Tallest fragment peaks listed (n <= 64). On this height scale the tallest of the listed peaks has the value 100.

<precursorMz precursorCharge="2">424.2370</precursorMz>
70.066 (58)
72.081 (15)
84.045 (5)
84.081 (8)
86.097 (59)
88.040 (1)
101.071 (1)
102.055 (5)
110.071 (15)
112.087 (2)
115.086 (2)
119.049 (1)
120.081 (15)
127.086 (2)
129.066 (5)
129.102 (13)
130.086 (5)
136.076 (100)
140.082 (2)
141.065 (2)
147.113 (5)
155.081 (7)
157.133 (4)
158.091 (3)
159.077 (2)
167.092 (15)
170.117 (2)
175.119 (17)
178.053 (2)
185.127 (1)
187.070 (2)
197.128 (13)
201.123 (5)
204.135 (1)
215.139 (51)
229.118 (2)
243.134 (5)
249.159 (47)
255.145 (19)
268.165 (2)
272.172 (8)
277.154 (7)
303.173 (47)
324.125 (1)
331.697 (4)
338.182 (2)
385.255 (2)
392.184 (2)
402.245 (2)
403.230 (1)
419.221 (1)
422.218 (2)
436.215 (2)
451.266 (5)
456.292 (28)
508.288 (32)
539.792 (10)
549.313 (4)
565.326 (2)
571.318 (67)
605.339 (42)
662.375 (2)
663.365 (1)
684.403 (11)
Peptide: YLDALPR (confidence 99%)
Mass error: -0.6 ppm | From protein: Acyl-CoA synthetase (RAM_03805, A0A9R0U663) | Location: 455-461 | Residues whose order the peaks leave open: none
Ion assignments:
m/z 136.076: immonium Y
m/z 571.318: y5
m/z 86.097: immonium L/I
m/z 70.066: immonium P
m/z 249.159: a2
m/z 456.292: y4
m/z 255.145: y2-17
m/z 175.119: y1
m/z 684.403: y6
m/z 272.172: y2
m/z 277.154: b2
m/z 201.123: int LD-28
m/z 157.133: int AL-28
m/z 158.091: y1-17
m/z 159.077: int DA-28
m/z 385.255: y3
m/z 112.087: immonium R-17
m/z 392.184: b3
m/z 187.070: int DA
m/z 229.118: int LD
m/z 88.040: immonium D
m/z 185.127: int AL

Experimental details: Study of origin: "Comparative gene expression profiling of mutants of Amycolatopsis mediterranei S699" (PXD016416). Species of origin: Amycolatopsis mediterranei S699. Sample conditions: material: cells. Digested with trypsin. MS used: Q Exactive.